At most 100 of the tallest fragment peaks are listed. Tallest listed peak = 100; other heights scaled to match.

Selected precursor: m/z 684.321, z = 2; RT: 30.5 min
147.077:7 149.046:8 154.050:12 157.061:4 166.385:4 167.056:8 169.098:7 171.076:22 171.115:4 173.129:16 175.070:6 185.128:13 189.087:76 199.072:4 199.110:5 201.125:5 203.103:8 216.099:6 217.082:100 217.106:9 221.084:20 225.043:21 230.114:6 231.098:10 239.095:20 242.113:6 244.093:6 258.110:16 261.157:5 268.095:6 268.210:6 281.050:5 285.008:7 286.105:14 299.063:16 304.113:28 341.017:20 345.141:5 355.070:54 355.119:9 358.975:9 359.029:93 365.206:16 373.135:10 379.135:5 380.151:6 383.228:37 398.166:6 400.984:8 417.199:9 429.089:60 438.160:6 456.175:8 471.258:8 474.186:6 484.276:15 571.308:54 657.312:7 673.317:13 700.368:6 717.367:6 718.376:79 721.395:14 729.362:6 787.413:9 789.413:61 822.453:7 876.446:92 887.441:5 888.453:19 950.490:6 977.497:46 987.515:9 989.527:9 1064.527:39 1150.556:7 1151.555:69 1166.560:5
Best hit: SESSTSAFSTPTR[Label:13C(6)15N(4)]
Reliability: firm, 99%
Formula: C49[13C]6H88N12[15N]4O24; Theoretical neutral mass: 1366.6240 Da; Matched intensity: 52%; Backbone bonds with an ion: 10 of 12; Protein: PH-interacting protein (PHIP, Q8WWQ0); Protein positions: 1471-1483; Species: Homo sapiens; Order not fixed by the main ion series: S1-E2, P11-T12
Assigned peaks: 217.082 -> b2; 876.446 -> y8; 718.376 -> y6; 189.087 -> a2; 1151.555 -> y11; 789.413 -> y7; 571.308 -> y5; 977.497 -> y9; 1064.527 -> y10; 383.228 -> y3; 304.113 -> b3; 484.276 -> y4; 286.105 -> b3-H2O; 185.128 -> y1; 373.135 -> b4-H2O; 147.077 -> internal SS-CO; 175.070 -> internal SS; 700.368 -> y6-H2O; 474.186 -> b5-H2O; 199.072 -> b2-H2O; 157.061 -> internal SS-H2O

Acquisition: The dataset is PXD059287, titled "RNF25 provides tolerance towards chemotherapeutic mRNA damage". This one is from Homo sapiens. The study asks how cells tolerate RNA damage caused by the chemotherapeutic nucleoside analogue azacytidine, and identifies RNF25 as a resistance factor and GCN1/GCN2 as mediators of the integrated stress response. Triple-SILAC-labelled HAP1 cells of different genotypes (control AAVS, RNF25, GCN1 or GCN2 knockout) were treated with cytidine or azacytidine for 4 hours. Labels were pooled, and ubiquitylome (diGly) and phosphoproteome enrichments were analysed. Sample conditions: strain: HAP1; material: cells; dose: 5 µM; time: 4 hours; extract: diGly (ubiquitin remnant) peptide enrichment. Proteins were cut into peptides with trypsin. Recorded with HCD fragmentation (instrument: Q Exactive Plus).